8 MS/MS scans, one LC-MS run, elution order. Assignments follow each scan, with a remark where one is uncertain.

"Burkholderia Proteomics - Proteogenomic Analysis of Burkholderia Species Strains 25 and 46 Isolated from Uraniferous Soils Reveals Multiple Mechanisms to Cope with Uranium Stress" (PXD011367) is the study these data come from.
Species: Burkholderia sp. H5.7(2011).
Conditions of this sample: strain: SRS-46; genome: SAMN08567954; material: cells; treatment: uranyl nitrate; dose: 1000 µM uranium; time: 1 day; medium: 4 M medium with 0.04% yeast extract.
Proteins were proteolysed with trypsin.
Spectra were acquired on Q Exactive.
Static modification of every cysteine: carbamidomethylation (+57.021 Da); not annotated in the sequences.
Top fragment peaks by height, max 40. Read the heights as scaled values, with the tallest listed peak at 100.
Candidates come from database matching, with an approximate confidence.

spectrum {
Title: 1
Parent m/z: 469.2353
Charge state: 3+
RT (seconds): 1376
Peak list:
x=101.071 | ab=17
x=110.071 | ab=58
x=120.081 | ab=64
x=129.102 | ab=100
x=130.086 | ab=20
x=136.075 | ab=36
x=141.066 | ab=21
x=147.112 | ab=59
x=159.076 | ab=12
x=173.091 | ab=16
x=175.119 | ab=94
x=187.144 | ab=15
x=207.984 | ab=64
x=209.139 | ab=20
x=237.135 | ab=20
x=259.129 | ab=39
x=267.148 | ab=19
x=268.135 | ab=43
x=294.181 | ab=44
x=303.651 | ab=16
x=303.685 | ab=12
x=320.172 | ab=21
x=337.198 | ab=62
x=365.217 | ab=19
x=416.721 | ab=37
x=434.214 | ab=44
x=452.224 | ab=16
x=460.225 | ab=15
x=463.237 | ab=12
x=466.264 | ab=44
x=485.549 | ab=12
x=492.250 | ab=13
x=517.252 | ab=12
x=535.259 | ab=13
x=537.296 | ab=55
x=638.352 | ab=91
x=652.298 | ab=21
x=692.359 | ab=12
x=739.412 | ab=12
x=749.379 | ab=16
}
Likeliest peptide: no peptide assigned

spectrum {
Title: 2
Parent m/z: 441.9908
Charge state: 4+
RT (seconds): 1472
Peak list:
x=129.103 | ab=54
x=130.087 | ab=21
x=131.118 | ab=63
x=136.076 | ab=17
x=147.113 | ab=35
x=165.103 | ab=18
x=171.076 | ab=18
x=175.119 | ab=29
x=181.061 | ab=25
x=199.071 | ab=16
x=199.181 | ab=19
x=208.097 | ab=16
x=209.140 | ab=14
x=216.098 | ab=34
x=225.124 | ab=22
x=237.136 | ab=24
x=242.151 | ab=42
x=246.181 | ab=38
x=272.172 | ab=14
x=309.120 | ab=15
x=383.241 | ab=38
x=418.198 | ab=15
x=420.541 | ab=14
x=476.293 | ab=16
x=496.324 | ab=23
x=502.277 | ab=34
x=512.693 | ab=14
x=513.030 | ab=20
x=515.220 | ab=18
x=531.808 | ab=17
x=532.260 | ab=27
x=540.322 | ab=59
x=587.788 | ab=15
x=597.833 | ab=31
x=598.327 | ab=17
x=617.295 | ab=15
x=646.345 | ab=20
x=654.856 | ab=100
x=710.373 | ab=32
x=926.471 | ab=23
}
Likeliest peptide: no peptide assigned

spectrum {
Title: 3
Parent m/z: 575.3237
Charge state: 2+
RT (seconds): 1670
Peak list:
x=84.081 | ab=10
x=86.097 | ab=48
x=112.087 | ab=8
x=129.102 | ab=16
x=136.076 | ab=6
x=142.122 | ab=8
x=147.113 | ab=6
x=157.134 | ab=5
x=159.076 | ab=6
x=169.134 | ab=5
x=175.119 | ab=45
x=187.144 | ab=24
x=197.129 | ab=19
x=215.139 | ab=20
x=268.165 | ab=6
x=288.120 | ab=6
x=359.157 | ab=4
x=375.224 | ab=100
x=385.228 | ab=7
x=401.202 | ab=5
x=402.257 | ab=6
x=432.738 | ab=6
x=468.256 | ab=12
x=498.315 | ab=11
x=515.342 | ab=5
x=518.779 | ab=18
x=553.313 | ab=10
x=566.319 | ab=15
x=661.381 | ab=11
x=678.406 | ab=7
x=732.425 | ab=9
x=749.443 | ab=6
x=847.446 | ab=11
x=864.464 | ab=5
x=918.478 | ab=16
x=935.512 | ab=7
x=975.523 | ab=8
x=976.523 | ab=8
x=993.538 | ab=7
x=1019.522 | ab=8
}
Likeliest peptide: not identified

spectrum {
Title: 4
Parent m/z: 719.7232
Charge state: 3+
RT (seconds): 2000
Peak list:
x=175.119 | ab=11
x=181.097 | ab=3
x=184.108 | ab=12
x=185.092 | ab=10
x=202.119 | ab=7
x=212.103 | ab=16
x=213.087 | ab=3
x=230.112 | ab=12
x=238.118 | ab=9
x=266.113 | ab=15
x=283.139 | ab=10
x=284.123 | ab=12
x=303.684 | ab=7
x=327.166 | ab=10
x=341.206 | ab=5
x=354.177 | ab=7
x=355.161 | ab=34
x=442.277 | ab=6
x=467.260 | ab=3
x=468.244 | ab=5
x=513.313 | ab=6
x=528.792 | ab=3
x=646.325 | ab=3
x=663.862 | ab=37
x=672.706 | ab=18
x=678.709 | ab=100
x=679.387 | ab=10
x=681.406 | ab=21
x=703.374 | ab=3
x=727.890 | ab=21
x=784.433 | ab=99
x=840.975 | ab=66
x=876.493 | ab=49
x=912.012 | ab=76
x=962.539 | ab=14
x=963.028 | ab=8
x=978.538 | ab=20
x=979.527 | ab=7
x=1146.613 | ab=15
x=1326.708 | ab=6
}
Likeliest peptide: unassigned

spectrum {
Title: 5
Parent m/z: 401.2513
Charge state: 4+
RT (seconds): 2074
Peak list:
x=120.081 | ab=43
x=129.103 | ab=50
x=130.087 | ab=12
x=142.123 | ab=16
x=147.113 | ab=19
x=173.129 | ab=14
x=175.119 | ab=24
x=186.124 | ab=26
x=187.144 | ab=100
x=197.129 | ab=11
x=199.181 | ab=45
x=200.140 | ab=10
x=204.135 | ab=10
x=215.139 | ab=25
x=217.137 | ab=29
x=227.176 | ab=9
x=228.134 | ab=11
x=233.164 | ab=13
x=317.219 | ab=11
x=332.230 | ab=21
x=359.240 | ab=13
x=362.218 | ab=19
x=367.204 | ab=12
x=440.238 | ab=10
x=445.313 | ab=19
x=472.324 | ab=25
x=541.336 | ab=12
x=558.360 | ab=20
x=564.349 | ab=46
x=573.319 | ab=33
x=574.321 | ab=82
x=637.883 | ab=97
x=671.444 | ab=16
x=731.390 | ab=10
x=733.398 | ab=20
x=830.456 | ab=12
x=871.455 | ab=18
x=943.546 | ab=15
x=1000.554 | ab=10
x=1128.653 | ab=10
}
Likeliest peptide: ITIFSSRPGVVIGKK
Certainty: highly likely
Peak identities: a2 = 187.144; y12(2+) = 637.883; y1-18 = 129.103; y11(2+) = 564.349; immonium F = 120.081; b2 = 215.139; y3 = 332.230; y1 = 147.113; y4 = 445.313; y1-17 = 130.087; b2-18 = 197.129

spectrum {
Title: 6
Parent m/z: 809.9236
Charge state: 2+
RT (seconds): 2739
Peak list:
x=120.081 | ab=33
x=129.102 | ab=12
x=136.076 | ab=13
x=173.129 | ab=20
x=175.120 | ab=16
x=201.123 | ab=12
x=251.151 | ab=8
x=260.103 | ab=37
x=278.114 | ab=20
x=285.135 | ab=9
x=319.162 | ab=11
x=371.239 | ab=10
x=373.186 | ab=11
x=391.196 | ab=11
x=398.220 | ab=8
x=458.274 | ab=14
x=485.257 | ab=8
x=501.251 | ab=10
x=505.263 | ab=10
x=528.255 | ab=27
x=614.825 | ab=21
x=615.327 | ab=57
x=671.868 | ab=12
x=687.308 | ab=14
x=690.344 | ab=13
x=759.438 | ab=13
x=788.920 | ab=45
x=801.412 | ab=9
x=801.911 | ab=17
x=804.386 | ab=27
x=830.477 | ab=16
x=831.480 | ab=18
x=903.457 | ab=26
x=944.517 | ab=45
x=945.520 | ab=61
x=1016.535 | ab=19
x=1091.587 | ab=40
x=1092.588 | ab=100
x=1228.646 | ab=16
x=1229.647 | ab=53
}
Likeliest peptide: not identified

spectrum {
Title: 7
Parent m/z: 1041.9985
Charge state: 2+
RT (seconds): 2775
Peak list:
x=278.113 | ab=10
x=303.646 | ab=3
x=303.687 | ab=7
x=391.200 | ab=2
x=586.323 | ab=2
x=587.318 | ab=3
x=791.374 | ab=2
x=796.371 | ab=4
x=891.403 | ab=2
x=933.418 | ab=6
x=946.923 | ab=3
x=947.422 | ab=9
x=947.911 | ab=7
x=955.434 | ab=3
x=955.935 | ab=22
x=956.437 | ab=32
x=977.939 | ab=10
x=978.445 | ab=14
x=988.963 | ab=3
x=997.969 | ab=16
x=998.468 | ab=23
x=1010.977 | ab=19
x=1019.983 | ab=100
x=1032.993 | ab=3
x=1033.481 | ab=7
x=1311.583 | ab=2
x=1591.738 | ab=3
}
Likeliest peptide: none found

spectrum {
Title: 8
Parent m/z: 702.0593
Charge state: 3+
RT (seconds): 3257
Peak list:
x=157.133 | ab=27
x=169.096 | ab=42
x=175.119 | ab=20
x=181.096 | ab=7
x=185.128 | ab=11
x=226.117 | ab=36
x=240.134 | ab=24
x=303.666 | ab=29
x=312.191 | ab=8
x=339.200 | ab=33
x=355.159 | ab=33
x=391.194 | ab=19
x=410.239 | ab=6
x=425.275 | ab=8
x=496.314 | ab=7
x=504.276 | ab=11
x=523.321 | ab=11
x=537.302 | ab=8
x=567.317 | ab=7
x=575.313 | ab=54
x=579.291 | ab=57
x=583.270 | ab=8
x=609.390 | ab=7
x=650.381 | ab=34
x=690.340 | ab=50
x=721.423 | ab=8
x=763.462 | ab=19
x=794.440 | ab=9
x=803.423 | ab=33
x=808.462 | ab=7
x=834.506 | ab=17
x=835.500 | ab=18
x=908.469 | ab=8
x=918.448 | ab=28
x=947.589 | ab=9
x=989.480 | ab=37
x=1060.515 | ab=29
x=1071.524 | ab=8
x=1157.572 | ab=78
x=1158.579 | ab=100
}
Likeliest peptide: LAPQLPALLPATDLDALSER
Certainty: almost certain
Peak identities: y5 = 575.313; y6 = 690.340; internal-PQL = 339.200; y7 = 803.423; y8 = 918.448; a2 = 157.133; y1 = 175.119; y3 = 391.194; b2 = 185.128; b5 = 523.321; y4 = 504.276; b4 = 410.239